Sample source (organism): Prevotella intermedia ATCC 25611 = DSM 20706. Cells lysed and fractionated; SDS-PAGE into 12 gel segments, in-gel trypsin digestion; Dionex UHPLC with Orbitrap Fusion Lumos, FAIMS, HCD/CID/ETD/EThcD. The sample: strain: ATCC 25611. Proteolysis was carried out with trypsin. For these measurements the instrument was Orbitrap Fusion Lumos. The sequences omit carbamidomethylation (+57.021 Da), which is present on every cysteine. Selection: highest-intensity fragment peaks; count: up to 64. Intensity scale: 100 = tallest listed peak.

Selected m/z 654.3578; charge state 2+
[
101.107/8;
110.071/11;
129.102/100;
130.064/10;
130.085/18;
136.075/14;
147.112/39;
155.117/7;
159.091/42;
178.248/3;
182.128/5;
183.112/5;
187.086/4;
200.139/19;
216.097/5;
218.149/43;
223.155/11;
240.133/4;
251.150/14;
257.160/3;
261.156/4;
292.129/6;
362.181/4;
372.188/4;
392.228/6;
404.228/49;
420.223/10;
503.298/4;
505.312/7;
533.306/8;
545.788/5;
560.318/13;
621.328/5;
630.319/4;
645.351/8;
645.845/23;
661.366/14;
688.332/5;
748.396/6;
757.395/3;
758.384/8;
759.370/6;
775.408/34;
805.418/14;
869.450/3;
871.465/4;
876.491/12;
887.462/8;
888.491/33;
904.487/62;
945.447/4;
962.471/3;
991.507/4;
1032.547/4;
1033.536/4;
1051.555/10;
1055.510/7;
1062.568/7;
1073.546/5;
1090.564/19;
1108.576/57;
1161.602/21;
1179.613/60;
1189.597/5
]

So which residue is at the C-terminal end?
Lysine (K)

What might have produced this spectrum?
KAGYLNTGVWAK
Chance of being right: 0.99

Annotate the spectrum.
101.11 [a1]; 129.10 [y1-H2O]; 130.09 [y1-NH3]; 136.08 [Y immonium]; 147.11 [y1]; 159.09 [W immonium]; 182.13 [b2-H2O]; 183.11 [b2-NH3]; 200.14 [b2]; 216.10 [internal NT]; 218.15 [y2]; 240.13 [b3-NH3]; 257.16 [b3]; 292.13 [internal AGY]; 372.19 [internal NTGV]; 392.23 [a4]; 404.23 [y3]; 420.22 [b4]; 503.30 [y4]; 505.31 [a5]; 533.31 [b5]; 545.79 [b10 2+]; 560.32 [y5]; 630.32 [b6-NH3]; 645.35 [prec-H2O 2+]; 645.85 [prec-NH3 2+]; 661.37 [y6]; 748.40 [b7]; 757.40 [y7-H2O]; 758.38 [y7-NH3]; 775.41 [y7]; 805.42 [b8]; 871.47 [y8-NH3]; 876.49 [a9]; 887.46 [b9-NH3]; 888.49 [y8]; 904.49 [b9]; 1033.54 [y9-H2O]; 1051.56 [y9]; 1062.57 [a10]; 1073.55 [b10-NH3]; 1090.56 [b10]; 1108.58 [y10]; 1161.60 [b11]; 1179.61 [y11]

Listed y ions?
y1, y2, y3, y4, y5, y6, y7, y8, y9, y10 and y11.

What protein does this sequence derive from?
Phosphoserine aminotransferase (serC, A0A2D3L5L3), residues 90 to 101.